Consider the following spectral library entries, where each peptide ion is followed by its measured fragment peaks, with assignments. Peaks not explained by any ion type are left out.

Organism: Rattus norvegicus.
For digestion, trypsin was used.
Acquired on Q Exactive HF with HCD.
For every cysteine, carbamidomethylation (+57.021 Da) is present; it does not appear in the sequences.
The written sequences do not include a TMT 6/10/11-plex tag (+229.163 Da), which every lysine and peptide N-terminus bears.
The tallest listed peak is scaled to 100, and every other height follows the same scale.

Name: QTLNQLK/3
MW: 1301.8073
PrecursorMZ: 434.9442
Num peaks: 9
101.072 13 imm. Q
230.171 46 cleaved tag
358.229 13 b1
376.276 100 y1
459.276 30 b2
489.361 23 y2
572.364 16 b3
686.405 9 b4
814.463 5 b5
Match probability: 0.98